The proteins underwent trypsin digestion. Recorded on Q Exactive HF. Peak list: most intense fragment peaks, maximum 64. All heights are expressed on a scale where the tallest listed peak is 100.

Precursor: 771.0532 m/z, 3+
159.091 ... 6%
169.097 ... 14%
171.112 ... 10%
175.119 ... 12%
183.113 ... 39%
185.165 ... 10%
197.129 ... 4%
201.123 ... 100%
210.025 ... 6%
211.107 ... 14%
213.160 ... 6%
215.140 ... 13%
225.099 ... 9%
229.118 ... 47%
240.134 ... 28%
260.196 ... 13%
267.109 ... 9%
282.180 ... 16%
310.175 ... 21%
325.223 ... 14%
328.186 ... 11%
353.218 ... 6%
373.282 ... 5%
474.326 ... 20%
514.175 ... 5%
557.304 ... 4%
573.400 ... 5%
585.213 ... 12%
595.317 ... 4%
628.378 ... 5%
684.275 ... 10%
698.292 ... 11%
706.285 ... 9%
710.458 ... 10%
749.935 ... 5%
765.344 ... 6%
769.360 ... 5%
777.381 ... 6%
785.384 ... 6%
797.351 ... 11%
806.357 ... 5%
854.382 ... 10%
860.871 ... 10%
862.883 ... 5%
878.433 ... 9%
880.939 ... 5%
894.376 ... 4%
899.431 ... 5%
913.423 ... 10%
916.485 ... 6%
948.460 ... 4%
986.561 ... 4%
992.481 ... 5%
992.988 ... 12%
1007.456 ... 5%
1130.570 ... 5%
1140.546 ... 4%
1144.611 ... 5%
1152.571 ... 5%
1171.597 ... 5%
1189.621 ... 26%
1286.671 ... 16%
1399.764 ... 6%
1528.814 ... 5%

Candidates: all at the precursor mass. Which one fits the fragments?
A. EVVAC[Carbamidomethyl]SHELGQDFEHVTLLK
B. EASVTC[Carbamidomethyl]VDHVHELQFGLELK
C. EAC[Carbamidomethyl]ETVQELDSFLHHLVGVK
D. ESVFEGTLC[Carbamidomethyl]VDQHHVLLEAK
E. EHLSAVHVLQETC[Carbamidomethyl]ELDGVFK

The answer is A, EVVAC[Carbamidomethyl]SHELGQDFEHVTLLK. Per candidate, the matched b and y ions number 12 for A, 1 for B, 0 for C, 2 for D and 3 for E.

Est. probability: 99%
Annotation:
m/z 260.196: y2
m/z 373.282: y3
m/z 474.326: y4
m/z 573.400: y5
m/z 710.458: y6
m/z 986.561: y8
m/z 1286.671: y11
m/z 1399.764: y12
m/z 1528.814: y13
m/z 992.481: y17^2
m/z 229.118: b2
m/z 328.186: b3
m/z 948.460: y16-17^2
m/z 211.107: b2-18
m/z 310.175: b3-18
m/z 765.344: b7-18
m/z 894.376: b8-18
m/z 1007.456: b9-18
m/z 860.871: b15-18^2
m/z 201.123: a2
m/z 171.112: int. VA
m/z 197.129: int. TL-18
m/z 215.140: int. TL
m/z 225.099: int. SH
m/z 267.109: int. HE
m/z 514.175: int. C[Carbamidomethyl]SHE